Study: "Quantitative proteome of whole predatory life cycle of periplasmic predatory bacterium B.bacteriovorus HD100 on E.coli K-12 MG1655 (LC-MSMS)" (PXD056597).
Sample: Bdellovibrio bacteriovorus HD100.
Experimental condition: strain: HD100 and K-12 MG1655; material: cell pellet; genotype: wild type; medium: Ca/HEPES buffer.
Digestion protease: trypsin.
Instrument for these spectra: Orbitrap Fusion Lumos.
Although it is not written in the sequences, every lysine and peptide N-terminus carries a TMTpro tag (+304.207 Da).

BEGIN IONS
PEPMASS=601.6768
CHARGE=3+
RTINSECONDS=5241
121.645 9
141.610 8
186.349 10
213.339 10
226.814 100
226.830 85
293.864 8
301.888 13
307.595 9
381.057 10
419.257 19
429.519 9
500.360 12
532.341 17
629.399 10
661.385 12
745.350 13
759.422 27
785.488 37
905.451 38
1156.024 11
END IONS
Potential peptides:
1) NLEEDLGVELLVR	confident, 99%
Modifications: only the fixed ones
Chemical formula: C73[13C]7H136N18[15N]2O26
Calculated monoisotopic mass: 1802.0110 Da
Backbone bonds with an ion: 7 of 12
Residues whose order the peaks leave open: E4-D5, G7-V8, L10-R13
Interpreted peaks:
mz,ion
419.257,b(1)
500.360,y(4)
532.341,b(2)
629.399,y(5)
661.385,b(3)
785.488,y(7)
905.451,b(5)